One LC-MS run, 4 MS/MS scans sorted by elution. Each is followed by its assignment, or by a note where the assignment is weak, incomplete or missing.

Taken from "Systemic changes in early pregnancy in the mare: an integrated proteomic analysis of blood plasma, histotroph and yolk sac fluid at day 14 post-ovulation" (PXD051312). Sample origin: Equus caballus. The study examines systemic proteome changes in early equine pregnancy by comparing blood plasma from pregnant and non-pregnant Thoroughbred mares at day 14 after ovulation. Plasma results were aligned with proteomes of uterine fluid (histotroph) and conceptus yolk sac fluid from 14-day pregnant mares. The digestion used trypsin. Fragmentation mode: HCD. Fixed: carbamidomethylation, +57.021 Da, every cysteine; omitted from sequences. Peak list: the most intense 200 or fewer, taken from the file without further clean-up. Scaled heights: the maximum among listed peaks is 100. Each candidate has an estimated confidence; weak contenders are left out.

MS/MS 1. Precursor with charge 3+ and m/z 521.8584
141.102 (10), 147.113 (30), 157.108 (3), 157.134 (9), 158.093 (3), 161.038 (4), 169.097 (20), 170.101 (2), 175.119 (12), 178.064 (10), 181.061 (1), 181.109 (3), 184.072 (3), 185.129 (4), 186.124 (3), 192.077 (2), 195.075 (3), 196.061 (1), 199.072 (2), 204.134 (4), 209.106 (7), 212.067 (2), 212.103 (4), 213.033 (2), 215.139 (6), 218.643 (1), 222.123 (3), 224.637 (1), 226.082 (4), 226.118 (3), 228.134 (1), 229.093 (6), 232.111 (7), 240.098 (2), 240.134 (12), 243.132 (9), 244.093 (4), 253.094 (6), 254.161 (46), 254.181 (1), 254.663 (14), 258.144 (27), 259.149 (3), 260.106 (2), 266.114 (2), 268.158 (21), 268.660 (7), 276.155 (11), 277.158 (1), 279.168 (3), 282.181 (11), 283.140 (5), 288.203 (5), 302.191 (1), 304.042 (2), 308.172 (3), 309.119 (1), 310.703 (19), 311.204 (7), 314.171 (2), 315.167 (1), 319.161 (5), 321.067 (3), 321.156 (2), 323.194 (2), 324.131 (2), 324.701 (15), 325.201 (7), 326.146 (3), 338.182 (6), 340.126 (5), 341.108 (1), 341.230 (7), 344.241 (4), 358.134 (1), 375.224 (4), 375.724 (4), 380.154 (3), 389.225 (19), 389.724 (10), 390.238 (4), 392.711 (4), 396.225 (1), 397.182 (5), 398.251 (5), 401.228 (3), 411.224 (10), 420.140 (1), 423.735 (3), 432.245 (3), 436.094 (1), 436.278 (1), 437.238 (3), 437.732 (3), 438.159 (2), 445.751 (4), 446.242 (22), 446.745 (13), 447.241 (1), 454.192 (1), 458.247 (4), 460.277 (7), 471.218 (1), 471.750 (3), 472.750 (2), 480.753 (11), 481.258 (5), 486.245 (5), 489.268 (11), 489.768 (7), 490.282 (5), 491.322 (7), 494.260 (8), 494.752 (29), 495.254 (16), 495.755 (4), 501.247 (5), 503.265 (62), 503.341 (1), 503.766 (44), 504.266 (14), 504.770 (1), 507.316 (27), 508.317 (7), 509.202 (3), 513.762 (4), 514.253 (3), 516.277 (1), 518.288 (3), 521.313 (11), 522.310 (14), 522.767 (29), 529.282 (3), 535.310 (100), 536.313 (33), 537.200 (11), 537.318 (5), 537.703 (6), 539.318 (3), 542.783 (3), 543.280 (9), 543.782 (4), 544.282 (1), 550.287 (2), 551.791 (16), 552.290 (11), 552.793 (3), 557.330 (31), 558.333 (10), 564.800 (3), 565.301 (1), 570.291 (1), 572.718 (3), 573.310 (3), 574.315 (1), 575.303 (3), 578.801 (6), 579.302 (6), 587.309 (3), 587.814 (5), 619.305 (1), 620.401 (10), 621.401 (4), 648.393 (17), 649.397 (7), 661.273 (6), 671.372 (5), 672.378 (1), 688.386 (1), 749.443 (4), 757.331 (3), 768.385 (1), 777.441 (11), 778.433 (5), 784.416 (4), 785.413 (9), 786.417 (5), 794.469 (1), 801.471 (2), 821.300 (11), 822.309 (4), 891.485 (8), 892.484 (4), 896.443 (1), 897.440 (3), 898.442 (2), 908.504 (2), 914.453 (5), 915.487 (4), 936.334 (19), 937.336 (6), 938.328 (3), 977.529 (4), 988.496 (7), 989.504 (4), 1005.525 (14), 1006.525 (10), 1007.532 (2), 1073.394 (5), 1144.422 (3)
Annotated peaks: 175.119 -> y1; 338.182 -> y2; 501.247 -> y3; 661.273 -> y4; 821.300 -> y5; 936.334 -> y6; 1073.394 -> y7; 537.200 -> y7(2+); 1144.422 -> y8; 572.718 -> y8(2+); 321.067 -> b2; 420.140 -> b3; 157.108 -> y1-18; 158.093 -> y1-17; 321.156 -> y2-17; 537.703 -> y7(2+) iso1; 822.309 -> y5 iso1; 937.336 -> y6 iso1
Proposed sequence: CCVAHDCCYYR (90%)

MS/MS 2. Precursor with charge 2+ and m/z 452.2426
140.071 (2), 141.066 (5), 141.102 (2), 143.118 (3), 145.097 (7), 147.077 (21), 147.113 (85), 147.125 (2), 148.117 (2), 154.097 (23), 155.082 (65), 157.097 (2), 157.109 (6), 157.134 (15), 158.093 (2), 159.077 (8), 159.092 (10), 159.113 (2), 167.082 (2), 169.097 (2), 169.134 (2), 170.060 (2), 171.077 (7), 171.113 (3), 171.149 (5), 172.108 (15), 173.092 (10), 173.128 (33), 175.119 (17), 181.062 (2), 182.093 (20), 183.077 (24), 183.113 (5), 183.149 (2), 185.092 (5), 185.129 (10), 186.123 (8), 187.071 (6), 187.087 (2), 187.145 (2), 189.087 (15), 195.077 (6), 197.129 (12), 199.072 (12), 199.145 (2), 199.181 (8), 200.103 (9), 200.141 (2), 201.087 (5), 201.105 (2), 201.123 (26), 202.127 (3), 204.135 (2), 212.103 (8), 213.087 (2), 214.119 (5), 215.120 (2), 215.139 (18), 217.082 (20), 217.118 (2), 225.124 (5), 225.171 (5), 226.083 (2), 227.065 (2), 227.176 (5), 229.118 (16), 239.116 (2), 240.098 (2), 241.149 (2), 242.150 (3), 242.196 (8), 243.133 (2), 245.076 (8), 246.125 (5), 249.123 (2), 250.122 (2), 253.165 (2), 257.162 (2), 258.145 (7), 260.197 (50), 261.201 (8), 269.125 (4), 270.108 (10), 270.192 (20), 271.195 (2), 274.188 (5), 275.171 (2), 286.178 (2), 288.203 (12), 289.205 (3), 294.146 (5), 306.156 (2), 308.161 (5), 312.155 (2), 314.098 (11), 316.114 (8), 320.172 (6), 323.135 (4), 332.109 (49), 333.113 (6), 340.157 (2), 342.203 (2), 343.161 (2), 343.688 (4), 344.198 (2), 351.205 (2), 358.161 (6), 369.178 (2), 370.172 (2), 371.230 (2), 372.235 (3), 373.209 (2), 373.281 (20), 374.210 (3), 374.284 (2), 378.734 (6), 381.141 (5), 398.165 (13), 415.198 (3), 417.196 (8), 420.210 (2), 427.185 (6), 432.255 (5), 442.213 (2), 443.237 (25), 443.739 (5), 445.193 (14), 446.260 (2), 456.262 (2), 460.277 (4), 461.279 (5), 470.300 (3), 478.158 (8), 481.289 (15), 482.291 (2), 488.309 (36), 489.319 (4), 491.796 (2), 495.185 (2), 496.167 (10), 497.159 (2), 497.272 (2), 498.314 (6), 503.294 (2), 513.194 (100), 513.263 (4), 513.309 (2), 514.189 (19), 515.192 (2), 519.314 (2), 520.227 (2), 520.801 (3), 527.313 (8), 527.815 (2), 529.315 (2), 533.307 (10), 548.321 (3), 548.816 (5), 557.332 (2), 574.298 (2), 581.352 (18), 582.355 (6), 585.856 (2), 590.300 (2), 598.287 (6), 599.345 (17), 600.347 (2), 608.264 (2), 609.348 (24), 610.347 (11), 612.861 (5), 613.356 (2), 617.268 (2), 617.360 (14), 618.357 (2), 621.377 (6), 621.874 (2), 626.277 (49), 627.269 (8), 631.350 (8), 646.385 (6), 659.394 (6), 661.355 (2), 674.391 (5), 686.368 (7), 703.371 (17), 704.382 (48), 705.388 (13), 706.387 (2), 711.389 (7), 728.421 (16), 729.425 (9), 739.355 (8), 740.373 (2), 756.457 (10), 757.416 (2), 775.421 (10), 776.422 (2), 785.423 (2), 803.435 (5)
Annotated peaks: 147.113 -> y1; 260.197 -> y2; 373.281 -> y3; 488.309 -> y4; 704.382 -> y6; 775.421 -> y7; 200.103 -> b2; 470.300 -> y4-18; 599.345 -> y5-18; 686.368 -> y6-18; 343.688 -> y6-18(2+); 757.416 -> y7-18; 182.093 -> b2-18; 183.077 -> b2-17; 269.125 -> b3-18; 270.108 -> b3-17; 398.165 -> b4-18; 513.194 -> b5-18; 626.277 -> b6-18; 739.355 -> b7-18; 172.108 -> a2; 443.237 -> prec-18(2+); 141.066 -> internal AS-18; 159.077 -> internal AS; 189.087 -> internal SE-28; 199.072 -> internal SE-18; 199.181 -> internal LL-28; 201.123 -> internal DL-28; 217.082 -> internal SE; 227.065 -> internal ED-18; 227.176 -> internal LL; 229.118 -> internal DL; 245.076 -> internal ED; 314.098 -> internal SED-18; 332.109 -> internal SED; 342.203 -> internal DLL; 358.161 -> internal EDL; 445.193 -> internal SEDL; 148.117 -> y1 iso1; 201.105 -> b2 iso1; 202.127 -> internal DL-28 iso1; 261.201 -> y2 iso1; 333.113 -> internal SED iso1; 374.284 -> y3 iso1; 443.739 -> prec-18(2+) iso1; 600.347 -> y5-18 iso1; 705.388 -> y6 iso1; 706.387 -> y6 iso2; 776.422 -> y7 iso1
Proposed sequence: QASEDLLK (99%)

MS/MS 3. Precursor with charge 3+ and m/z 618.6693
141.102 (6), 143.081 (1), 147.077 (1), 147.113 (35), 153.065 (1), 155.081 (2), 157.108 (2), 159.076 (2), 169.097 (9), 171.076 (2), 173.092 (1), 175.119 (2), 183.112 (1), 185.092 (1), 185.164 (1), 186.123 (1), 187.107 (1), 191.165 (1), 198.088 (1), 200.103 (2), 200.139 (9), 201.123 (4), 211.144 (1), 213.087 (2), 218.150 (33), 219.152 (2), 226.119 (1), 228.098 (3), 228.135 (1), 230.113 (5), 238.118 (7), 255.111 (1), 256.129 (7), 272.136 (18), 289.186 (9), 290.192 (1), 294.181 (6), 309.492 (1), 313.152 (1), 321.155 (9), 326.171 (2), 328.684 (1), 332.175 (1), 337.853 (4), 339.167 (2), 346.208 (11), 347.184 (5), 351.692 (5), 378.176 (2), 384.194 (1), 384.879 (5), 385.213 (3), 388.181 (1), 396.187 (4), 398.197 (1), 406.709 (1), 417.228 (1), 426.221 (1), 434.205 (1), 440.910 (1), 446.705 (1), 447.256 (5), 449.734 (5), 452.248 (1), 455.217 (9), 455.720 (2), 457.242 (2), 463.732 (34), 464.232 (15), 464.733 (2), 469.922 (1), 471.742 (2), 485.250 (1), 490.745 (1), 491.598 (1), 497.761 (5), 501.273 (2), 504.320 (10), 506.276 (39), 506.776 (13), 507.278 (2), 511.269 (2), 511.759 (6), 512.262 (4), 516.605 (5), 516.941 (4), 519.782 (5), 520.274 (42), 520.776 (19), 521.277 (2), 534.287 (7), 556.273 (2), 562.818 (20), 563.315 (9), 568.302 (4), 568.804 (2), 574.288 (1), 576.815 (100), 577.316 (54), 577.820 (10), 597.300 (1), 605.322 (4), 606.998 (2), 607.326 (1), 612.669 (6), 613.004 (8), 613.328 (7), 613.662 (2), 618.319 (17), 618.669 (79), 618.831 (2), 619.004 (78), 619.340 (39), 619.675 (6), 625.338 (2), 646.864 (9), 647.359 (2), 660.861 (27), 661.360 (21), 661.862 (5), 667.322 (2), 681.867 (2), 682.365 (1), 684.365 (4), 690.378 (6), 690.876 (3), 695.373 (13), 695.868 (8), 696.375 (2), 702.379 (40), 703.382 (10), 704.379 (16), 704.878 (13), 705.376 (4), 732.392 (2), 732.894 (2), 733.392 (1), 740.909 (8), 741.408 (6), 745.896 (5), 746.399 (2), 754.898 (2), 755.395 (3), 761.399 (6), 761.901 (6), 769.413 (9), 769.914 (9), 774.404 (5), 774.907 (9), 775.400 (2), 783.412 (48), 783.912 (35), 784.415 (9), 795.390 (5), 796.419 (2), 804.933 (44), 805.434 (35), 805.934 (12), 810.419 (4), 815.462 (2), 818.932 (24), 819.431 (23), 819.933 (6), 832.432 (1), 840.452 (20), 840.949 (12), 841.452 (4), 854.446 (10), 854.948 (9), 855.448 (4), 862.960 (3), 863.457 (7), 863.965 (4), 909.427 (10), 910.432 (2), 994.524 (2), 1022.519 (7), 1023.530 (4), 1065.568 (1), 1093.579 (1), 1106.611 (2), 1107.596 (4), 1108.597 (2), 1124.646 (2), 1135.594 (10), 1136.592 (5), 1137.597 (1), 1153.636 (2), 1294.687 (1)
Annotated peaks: 175.119 -> y1; 294.181 -> y5(2+); 702.379 -> y6; 351.692 -> y6(2+); 815.462 -> y7; 213.087 -> b2; 326.171 -> b3; 455.217 -> b4; 568.302 -> b5; 157.108 -> y1-18; 457.242 -> y4-17; 684.365 -> y6-18; 185.092 -> a2; 703.382 -> y6 iso1
Proposed sequence: DPLELEDIIIDLGEIR as its M+1 isotope (65%)

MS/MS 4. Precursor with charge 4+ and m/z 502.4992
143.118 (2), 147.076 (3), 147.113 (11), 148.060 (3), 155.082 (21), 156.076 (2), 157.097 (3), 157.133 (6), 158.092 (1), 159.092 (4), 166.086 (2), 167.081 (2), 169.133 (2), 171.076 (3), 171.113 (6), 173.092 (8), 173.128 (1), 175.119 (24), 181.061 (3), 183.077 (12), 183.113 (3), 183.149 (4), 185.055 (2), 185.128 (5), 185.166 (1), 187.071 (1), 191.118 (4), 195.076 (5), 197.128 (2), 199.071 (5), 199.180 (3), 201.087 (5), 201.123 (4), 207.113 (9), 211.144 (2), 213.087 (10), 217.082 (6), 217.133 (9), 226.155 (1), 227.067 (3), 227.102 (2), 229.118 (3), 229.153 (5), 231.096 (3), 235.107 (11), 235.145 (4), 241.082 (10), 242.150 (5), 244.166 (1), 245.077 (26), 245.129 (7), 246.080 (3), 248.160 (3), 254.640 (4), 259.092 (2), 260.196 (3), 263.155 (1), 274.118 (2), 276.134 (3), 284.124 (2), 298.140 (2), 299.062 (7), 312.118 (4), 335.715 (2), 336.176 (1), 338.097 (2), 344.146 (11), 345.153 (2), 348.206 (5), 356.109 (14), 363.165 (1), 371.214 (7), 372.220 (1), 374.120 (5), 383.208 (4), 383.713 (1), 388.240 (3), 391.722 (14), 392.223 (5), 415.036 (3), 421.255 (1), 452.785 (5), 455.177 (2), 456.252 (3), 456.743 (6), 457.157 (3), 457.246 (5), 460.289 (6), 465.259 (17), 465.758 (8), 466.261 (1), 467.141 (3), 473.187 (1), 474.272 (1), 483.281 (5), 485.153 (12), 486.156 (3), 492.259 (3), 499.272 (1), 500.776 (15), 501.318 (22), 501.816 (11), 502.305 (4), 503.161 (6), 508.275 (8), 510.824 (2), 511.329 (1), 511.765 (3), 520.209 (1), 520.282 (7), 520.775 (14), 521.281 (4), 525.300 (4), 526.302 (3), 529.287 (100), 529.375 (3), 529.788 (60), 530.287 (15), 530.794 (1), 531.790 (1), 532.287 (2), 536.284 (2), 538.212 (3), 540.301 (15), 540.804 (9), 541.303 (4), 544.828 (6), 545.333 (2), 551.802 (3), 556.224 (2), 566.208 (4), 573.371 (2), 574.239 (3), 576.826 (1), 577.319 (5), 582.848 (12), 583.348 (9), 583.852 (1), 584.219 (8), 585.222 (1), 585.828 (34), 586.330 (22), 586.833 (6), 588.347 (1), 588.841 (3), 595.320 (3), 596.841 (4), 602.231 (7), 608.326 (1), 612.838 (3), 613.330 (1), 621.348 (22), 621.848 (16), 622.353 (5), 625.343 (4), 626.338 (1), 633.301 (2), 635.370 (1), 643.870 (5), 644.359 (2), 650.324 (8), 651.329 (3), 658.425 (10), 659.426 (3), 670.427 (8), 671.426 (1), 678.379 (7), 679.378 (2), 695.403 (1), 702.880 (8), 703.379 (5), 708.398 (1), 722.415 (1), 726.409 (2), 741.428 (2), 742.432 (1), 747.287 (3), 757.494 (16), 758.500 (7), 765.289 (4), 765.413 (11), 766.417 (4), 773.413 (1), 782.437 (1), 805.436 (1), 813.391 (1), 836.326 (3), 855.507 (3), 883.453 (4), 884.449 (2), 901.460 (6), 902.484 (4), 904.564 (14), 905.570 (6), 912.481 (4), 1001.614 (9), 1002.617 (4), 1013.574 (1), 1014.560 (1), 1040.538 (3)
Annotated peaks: 175.119 -> y1; 388.240 -> y3; 525.300 -> y4; 263.155 -> y4(2+); 695.403 -> y6; 348.206 -> y6(2+); 782.437 -> y7; 391.722 -> y7(2+); 465.259 -> y8(2+); 500.776 -> y9(2+); 529.287 -> y10(2+); 585.828 -> y11(2+); 621.348 -> y12(2+); 702.880 -> y13(2+); 259.092 -> b2; 374.120 -> b3; 602.231 -> b5; 765.289 -> b6; 836.326 -> b7; 158.092 -> y1-17; 371.214 -> y3-17; 508.275 -> y4-17; 254.640 -> y4-17(2+); 678.379 -> y6-17; 765.413 -> y7-17; 383.208 -> y7-17(2+); 912.481 -> y8-17; 456.252 -> y8-18(2+); 456.743 -> y8-17(2+); 492.259 -> y9-17(2+); 1040.538 -> y10-17; 520.282 -> y10-18(2+); 520.775 -> y10-17(2+); 576.826 -> y11-18(2+); 577.319 -> y11-17(2+); 612.838 -> y12-17(2+); 241.082 -> b2-18; 356.109 -> b3-18; 485.153 -> b4-18; 584.219 -> b5-18; 747.287 -> b6-18; 231.096 -> a2; 574.239 -> a5; 143.118 -> internal LG-28; 157.133 -> internal AL-28; 171.113 -> internal LG; 185.128 -> internal AL; 201.123 -> internal EV-28; 207.113 -> internal YA-28; 217.082 -> internal ED-28; 227.067 -> internal ED-18; 229.118 -> internal EV; 235.107 -> internal YA; 242.150 -> internal ALG; 245.077 -> internal ED; 276.134 -> internal GAF; 344.146 -> internal DEV; 363.165 -> internal GAFS; 473.187 -> internal EDEV; 246.080 -> internal ED iso1; 345.153 -> internal DEV iso1; 372.220 -> y3-17 iso1; 383.713 -> y7-17(2+) iso1; 392.223 -> y7(2+) iso1; 457.246 -> y8-17(2+) iso1; 465.758 -> y8(2+) iso1; 466.261 -> y8(2+) iso2; 486.156 -> b4-18 iso1; 521.281 -> y10-17(2+) iso1; 526.302 -> y4 iso1; 529.788 -> y10(2+) iso1; 530.287 -> y10(2+) iso2; 585.222 -> b5-18 iso1; 586.330 -> y11(2+) iso1; 586.833 -> y11(2+) iso2; 621.848 -> y12(2+) iso1; 622.353 -> y12(2+) iso2; 679.378 -> y6-17 iso1; 703.379 -> y13(2+) iso1; 766.417 -> y7-17 iso1
Proposed sequence: EEDEVYALGAFSGLHGRR as its M+1 isotope (99%)